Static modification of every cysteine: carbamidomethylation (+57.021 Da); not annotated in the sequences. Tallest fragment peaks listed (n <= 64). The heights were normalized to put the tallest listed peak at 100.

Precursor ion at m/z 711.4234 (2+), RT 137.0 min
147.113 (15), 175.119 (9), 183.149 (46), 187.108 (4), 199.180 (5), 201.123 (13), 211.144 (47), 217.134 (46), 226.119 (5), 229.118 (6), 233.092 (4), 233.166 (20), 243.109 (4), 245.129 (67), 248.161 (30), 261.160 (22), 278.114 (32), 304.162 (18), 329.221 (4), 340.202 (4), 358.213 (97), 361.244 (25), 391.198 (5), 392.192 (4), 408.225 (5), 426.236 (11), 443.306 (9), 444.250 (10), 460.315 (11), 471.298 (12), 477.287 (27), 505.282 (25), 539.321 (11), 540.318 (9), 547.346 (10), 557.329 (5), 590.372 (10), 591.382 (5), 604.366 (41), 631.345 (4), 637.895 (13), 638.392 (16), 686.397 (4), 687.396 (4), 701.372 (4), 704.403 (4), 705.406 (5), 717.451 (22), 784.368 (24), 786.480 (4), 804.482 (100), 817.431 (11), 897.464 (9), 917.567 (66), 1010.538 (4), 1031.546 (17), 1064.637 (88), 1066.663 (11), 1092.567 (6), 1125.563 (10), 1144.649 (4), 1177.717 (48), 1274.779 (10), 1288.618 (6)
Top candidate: FPLFISLGSVLTK 99%
Formula: C70H112N14O17
Backbone bonds with an ion: 12 of 12
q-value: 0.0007
Protein match: Porin (B9G79_15525, A0A1Z3NBM3)
Residues: 175-187
Precursor neutral mass: 1420.832 Da
Annotated peaks:
147.113 15 y1
175.119 9 none
183.149 46 int(PL-CO)
187.108 4 int(SV)
199.180 5 none
201.123 13 int(IS)
211.144 47 int(PL)
217.134 46 a2
226.119 5 none
229.118 6 none
233.092 4 none
233.166 20 int(LF-CO)
243.109 4 none
245.129 67 b2
248.161 30 y2
261.160 22 int(LF)
278.114 32 none
304.162 18 none
329.221 4 none
340.202 4 b3-H2O
358.213 97 b3
361.244 25 y3
391.198 5 none
392.192 4 none
408.225 5 none
426.236 11 none
443.306 9 none
444.250 10 none
460.315 11 y4
471.298 12 int(PLFI)
477.287 27 a4
505.282 25 b4
539.321 11 none
540.318 9 none
547.346 10 y5
557.329 5 none
590.372 10 none
591.382 5 none
604.366 41 y6
631.345 4 none
637.895 13 y12++
638.392 16 y12++ 13C
686.397 4 none
687.396 4 none
701.372 4 none
704.403 4 none
705.406 5 none
717.451 22 y7
784.368 24 none
786.480 4 y8-H2O
804.482 100 y8
817.431 11 none
897.464 9 none
917.567 66 y9
1010.538 4 none
1031.546 17 none
1064.637 88 y10
1066.663 11 none
1092.567 6 none
1125.563 10 none
1144.649 4 none
1177.717 48 y11
1274.779 10 y12
1288.618 6 none

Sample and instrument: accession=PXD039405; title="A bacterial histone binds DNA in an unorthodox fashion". The proteins were cleaved with trypsin. Fragmentation type: HCD.